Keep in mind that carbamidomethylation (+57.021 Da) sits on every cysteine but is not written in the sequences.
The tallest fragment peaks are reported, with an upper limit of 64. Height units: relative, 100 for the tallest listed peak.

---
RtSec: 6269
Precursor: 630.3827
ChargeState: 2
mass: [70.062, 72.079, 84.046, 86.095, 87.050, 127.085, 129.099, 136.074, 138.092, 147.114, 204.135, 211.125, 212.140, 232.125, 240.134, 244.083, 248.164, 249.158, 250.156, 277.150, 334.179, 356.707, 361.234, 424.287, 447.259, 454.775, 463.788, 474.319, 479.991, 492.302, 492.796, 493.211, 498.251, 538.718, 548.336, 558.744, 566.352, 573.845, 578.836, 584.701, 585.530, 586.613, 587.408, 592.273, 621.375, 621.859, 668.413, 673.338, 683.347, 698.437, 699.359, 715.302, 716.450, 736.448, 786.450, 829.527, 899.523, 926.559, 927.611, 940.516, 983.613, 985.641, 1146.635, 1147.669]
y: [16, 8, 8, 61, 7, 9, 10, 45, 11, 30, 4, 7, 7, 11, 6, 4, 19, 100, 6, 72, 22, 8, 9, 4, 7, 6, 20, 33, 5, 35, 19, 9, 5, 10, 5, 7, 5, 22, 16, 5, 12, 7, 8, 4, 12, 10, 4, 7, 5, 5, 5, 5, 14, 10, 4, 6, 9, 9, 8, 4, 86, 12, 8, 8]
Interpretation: LYGPLELILTK
Certainty: confident
Molecular formula: C61H102N12O16
Mass error: -2.2 ppm
Backbone bonds with an ion: 10 of 10
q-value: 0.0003
From protein: Sec-independent protein translocase protein TatC (tatC1, I3R116)
Protein's organism: Haloferax mediterranei
Neutral mass: 1258.751 Da
Residues whose order the peaks leave open: none
Peak assignments: 147.114 [y1+], 248.164 [y2+], 474.319 [y4+], 587.408 [y5+], 716.450 [y6+], 829.527 [y7+], 983.613 [y9+], 492.302 [y9++], 573.845 [y10++], 277.150 [b2+], 334.179 [b3+], 786.450 [b7+], 899.523 [b8+], 698.437 [y6-H2O+], 249.158 [a2+], 621.375 [prec-H2O++], 621.859 [prec-NH3++], 566.352 [PLELI internal], 70.062 [P immonium], 86.095 [L/I immonium], 136.074 [Y immonium]

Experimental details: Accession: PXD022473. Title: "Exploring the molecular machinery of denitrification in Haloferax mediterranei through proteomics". Sample: Haloferax mediterranei ATCC 33500. Conditions of this sample: strain: R-4 (ATCC 33500); material: membrane fraction (detergent micelles); genotype: wild type; treatment: anaerobic with 50 mM nitrate (denitrifying); time: 6 days anaerobic incubation; medium: 20% salt water with 0.5% yeast extract; extract: Triton X-100 solubilised membrane proteins; method: reversed-phase peptide LC, positive ESI QTOF, Auto MS/MS. Protein digestion was performed with trypsin. The data were collected using CID fragmentation.